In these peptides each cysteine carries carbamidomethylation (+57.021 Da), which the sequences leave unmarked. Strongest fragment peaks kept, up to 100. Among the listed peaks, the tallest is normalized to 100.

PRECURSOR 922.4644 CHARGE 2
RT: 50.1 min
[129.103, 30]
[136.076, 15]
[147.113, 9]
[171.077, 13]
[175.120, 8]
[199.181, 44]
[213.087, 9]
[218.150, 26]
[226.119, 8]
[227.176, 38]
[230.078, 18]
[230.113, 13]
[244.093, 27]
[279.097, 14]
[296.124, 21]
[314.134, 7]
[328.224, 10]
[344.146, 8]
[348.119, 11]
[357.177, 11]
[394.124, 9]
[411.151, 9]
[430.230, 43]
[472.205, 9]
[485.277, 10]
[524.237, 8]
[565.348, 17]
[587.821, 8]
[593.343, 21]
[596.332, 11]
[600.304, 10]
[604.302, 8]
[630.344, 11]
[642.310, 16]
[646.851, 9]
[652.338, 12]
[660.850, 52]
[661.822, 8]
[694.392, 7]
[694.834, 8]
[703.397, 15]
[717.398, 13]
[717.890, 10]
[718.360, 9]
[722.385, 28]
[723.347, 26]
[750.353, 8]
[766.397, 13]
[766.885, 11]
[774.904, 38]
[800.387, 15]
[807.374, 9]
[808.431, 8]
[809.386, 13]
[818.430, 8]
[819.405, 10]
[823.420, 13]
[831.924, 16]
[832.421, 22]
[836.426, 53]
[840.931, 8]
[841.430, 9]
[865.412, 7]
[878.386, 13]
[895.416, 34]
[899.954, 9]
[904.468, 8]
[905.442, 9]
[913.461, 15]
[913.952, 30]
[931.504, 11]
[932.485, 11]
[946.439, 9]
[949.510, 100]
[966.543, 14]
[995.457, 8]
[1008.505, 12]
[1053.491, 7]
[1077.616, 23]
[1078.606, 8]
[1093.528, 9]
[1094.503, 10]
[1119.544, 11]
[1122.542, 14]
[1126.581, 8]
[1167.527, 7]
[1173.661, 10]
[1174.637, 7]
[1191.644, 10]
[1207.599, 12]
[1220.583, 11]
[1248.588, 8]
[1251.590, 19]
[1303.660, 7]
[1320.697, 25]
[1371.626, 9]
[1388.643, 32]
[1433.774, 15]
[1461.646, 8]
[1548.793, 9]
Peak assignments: 296.124 is y2 | 411.151 is y3 | 524.237 is y4 | 895.416 is y7 | 1008.505 is y8 | 1122.542 is y9 | 1251.590 is y10 | 1388.643 is y11 | 694.834 is y11(2+) | 809.386 is y13(2+) | 227.176 is b2 | 328.224 is b3 | 593.343 is b5 | 722.385 is b6 | 836.426 is b7 | 949.510 is b8 | 1077.616 is b9 | 1191.644 is b10 | 596.332 is b10(2+) | 1320.697 is b11 | 660.850 is b11(2+) | 1433.774 is b12 | 717.398 is b12(2+) | 1548.793 is b13 | 774.904 is b13(2+) | 831.924 is b14(2+) | 279.097 is y2-NH3 | 394.124 is y3-NH3 | 878.386 is y7-NH3 | 1371.626 is y11-NH3 | 750.353 is y12-NH3(2+) | 819.405 is b7-NH3 | 931.504 is b8-H2O | 932.485 is b8-NH3 | 1174.637 is b10-NH3 | 587.821 is b10-NH3(2+) | 1303.660 is b11-NH3 | 652.338 is b11-NH3(2+) | 766.397 is b13-NH3(2+) | 823.420 is b14-NH3(2+) | 199.181 is a2 | 565.348 is a5 | 694.392 is a6 | 808.431 is a7 | 913.461 is p-H2O(2+) | 913.952 is p-NH3(2+) | 230.078 is int DN | 230.113 is int TQ | 244.093 is int EN | 357.177 is int ENI | 472.205 is int NEID | 136.076 is Imm-Y | 832.421 is b14(2+)+i
ID: LLTQHENIKNEIDNY, 0.99
Modified residues: none | Elemental formula: C80H126N22O28 | Monoisotopic mass: 1842.9112 Da | Protein's organism: Homo sapiens

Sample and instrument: The analysed material came from Homo sapiens. The sample: material: lung tissue; clinical group: adjacent non-malignant lung tissue; method: nanoLC-MS/MS, Q Exactive Plus, data-dependent, label-free. Dissociation method: HCD.